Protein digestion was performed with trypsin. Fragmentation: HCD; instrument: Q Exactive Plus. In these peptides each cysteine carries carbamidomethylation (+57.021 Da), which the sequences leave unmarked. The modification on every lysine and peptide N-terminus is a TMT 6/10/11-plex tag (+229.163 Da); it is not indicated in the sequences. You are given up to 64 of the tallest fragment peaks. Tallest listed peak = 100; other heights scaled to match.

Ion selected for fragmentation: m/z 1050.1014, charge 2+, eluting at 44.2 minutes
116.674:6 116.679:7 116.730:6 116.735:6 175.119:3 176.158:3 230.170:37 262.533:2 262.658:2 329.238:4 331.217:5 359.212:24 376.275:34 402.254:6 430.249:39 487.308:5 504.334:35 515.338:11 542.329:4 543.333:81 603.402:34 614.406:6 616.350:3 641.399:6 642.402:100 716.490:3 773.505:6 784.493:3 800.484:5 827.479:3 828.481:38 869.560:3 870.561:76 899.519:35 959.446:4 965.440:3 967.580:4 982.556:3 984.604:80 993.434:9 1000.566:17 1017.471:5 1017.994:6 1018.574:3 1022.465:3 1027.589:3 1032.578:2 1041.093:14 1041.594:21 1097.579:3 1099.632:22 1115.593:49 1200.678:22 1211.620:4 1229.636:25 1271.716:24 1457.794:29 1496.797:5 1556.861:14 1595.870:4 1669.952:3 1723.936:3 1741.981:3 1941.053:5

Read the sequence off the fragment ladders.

Precursor at m/z 1050.1014 and 2+, hence neutral mass 2098.188 Da.

y ladder from the C-terminus, baseline water + proton = 19.018:
y1 376.275: +357.257 = K(+229.16)
y2 504.334: +128.059 = Q
y3 603.402: +99.068 = V
y4 716.490: +113.088 = L/I
y5 773.505: +57.015 = G
y6 870.561: +97.056 = P
y7 984.604: +114.043 = N
y8 1099.632: +115.028 = tentatively D
y9 1200.678: +101.046 = T
y10 1271.716: +71.038 = A
y11 1457.794: +186.078 = W
y12 1556.861: +99.067 = V
y13 1669.952: +113.091 = L/I
What is left from the last y ion to MH+: 429.24 = a gap, perhaps A + E, after taking off the terminal +229.16

Series: b; read from: N-terminus; start: a proton (1.007):
b1 359.212: +358.205 = E with the terminal +229.16
b2 430.249: +71.037 = A
b3 543.333: +113.084 = L/I
b4 642.402: +99.069 = V
b5 828.481: +186.079 = W
b6 899.519: +71.038 = A
b7 1000.566: +101.047 = T
b8 1115.593: +115.027 = tentatively D
b9 1229.636: +114.043 = N
b(n) 1496.797: +267.161 = an unresolved gap
b(n) 1595.870: +99.073 = V
b(n) 1723.936: +128.066 = Q
Difference between MH+ less water and the last b ion: 357.25 = K(+229.16)

The steps fix EALVWAT(115.027 Da)NPGLVQK, where a mass stands for residues that they leave open. L stands for leucine or isoleucine, which have the same mass.

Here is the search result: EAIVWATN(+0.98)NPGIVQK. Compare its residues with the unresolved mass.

115.027: N(+0.98), 115.027 by calculation
Whole peptide: calculated 2098.183 Da, measured 2098.188.

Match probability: 99%
Fragment matches: 230.170 [cleaved tag]; 331.217 [a1]; 359.212 [b1]; 376.275 [y1]; 402.254 [a2]; 430.249 [b2]; 487.308 [y2-NH3]; 504.334 [y2]; 515.338 [a3]; 543.333 [b3]; 603.402 [y3]; 614.406 [a4]; 642.402 [b4]; 716.490 [y4]; 773.505 [y5]; 800.484 [a5]; 828.481 [b5]; 870.561 [y6]; 899.519 [b6]; 967.580 [y7-NH3]; 982.556 [b7-H2O]; 984.604 [y7]; 1000.566 [b7]; 1041.093 [p-H2O++]; 1041.594 [p-NH3++]; 1097.579 [b8-H2O]; 1099.632 [y8]; 1115.593 [b8]; 1200.678 [y9]; 1211.620 [b9-H2O]; 1229.636 [b9]; 1271.716 [y10]; 1457.794 [y11]; 1496.797 [b12]; 1556.861 [y12]; 1595.870 [b13]; 1669.952 [y13]; 1723.936 [b14]